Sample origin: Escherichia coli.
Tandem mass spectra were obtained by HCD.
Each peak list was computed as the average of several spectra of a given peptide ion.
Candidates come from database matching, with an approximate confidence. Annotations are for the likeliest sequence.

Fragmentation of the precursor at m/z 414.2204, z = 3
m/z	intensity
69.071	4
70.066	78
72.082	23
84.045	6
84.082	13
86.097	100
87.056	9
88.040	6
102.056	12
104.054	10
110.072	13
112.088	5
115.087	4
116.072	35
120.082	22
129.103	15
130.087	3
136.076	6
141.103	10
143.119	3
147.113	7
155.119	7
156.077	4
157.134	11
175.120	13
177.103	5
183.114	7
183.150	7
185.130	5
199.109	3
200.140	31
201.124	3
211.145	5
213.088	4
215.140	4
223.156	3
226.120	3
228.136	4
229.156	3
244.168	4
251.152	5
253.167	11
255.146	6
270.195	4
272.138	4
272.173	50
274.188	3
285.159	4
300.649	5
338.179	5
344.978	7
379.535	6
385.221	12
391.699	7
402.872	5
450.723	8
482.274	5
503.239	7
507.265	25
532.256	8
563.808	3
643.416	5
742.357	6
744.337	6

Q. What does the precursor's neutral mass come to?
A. 1239.639 Da, found by subtracting 1.00728 from the m/z and multiplying the difference by 3.

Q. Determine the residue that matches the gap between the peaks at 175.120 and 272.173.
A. gap=97.053; residue=proline (P); residue mass=97.053

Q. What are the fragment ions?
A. [(175.120, "y1 +R"), (272.173, "y2 +P"), (532.256, "y4 +ME"), (744.337, "y6 +PD"), (450.723, "y7++ +R"), (507.265, "y8++ +L"), (563.808, "y9++ +I"), (228.136, "b2 +NI"), (255.146, "y2-NH3"), (87.056, "a1"), (200.140, "a2"), (213.088, "int(PD)"), (270.195, "int(LR)"), (482.274, "int(LRPD)"), (70.066, "immonium P"), (84.045, "immonium E-H2O"), (86.097, "immonium L/I"), (88.040, "immonium D"), (102.056, "immonium E"), (104.054, "immonium M"), (112.088, "immonium R-NH3")]

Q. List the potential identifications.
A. NILRPDMEPR
Probability correct: 99%

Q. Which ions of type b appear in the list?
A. b2.

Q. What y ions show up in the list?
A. y1, y2, y4, y6, y7, y8 and y9.

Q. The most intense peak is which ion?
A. The annotation at m/z 86.097 is immonium L/I, which stands for the immonium ion of leucine or isoleucine.